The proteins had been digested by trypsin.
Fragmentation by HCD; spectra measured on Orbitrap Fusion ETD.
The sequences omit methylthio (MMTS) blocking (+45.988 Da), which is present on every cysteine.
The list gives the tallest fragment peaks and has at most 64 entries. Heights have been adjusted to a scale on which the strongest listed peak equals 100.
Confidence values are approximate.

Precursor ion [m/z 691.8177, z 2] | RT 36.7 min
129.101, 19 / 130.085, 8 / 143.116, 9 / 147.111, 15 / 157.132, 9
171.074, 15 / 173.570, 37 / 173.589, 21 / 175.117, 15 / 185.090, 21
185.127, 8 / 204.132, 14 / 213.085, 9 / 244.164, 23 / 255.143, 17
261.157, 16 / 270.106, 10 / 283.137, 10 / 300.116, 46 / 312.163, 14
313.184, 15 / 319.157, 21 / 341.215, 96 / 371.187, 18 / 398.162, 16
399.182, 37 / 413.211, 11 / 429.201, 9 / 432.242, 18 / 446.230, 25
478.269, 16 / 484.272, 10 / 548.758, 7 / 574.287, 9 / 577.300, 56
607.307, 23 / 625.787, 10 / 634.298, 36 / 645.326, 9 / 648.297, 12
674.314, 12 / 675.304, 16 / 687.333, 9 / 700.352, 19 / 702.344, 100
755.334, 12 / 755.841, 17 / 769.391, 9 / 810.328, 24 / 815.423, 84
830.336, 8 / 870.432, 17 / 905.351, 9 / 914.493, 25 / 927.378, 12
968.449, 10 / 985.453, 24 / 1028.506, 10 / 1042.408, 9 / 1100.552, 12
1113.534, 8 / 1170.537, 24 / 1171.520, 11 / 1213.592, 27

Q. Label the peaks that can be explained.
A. 129.10: y1-18; 130.09: y1-17; 147.11: y1; 185.09: a2; 213.09: b2; 244.16: y2; 270.11: b3; 283.14: int(PGQ); 341.22: y3; 398.16: b4; 478.27: y4; 625.79: y11-17(2+); 634.30: y11(2+); 769.39: y6; 870.43: y7; 905.35: b8; 985.45: y8; 1042.41: b9; 1113.53: y9; 1170.54: y10

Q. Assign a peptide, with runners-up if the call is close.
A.
1. DPGQDTYQHPPK [0.99]

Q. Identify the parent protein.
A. Aconitate hydratase, mitochondrial (Aco2, Q99KI0), residues 538 to 549.